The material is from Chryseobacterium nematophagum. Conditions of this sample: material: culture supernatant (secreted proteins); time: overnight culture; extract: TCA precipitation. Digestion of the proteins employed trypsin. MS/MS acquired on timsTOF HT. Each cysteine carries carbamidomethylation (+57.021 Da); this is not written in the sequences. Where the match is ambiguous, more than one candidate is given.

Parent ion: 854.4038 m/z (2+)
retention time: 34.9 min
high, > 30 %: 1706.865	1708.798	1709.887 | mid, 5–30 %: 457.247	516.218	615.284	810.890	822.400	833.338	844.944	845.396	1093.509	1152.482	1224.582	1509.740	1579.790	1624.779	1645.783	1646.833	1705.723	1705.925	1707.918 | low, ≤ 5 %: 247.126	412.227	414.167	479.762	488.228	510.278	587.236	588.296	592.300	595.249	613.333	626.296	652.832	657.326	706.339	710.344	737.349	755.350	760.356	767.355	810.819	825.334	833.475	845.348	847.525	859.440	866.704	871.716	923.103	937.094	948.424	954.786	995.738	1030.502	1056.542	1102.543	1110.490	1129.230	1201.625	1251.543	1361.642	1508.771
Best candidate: SFSGHVSM(ox)VM(ox)GVFYK (prob. 0.99)
Precursor mass error: +7.8 ppm
Matched intensity: 21%
Bond coverage: 9 of 14
Observed mass: 1706.793 Da
Stretches of unproven order: S3-H5, S7-M8, F13-K15
Ions assigned: 457.247 (y3), 488.228 (a5), 516.218 (b5), 613.333 (y5), 615.284 (b6), 737.349 (y13^2), 760.356 (y6), 810.890 (y14^2), 822.400 (precursor-CH4SO^2), 845.396 (precursor-H2O^2), 859.440 (y7), 948.424 (b9), 1093.509 (y9), 1152.482 (b11), 1251.543 (b12)